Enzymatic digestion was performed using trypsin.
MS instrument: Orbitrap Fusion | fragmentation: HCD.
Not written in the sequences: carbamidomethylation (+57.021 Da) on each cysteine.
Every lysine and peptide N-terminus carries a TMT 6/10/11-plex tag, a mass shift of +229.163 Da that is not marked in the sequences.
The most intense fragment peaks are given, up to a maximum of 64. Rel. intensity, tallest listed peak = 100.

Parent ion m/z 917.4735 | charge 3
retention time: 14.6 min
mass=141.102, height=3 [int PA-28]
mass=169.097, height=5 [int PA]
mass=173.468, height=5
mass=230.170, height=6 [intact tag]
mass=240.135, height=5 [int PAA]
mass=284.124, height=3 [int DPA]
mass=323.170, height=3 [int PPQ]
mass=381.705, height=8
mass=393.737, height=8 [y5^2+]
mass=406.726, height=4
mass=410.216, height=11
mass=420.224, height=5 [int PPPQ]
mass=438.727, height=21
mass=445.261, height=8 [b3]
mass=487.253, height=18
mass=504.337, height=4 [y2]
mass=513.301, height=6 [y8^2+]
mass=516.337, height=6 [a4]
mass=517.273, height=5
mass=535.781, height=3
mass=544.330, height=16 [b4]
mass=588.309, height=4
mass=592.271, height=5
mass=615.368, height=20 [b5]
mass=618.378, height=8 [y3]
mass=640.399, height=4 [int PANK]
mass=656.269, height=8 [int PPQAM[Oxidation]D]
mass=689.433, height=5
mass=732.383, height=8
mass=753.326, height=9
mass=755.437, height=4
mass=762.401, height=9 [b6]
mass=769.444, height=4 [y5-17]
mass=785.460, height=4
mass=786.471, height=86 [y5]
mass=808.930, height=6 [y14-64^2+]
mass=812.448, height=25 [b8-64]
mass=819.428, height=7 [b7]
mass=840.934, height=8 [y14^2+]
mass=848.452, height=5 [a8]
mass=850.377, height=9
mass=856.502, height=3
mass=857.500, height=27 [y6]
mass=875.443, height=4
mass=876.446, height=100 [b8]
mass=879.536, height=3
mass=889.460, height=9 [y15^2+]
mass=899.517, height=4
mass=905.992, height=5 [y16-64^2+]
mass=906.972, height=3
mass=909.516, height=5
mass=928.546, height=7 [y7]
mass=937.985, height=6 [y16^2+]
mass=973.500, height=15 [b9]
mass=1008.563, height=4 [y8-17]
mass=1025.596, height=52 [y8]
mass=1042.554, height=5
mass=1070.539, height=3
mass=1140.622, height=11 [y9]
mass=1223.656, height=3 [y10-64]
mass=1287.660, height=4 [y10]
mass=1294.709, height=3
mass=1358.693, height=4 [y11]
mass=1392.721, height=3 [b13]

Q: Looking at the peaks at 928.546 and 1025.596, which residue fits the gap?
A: Gap: 97.050 | Match: proline (P) | Residue mass: 97.053

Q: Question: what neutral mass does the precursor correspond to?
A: 2749.399 Da, found by subtracting 1.00728 from the m/z and multiplying the difference by 3.

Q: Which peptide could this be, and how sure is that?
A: GSAVAM[Oxidation]GGPPPPQAM[Oxidation]DPAAPANKQ - 99%

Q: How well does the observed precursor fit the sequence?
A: The theoretical value, m/z 917.4717, yields a relative error of +1.9 ppm.

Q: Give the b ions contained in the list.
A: b3, b4, b5, b6, b7, b8, b9 and b13.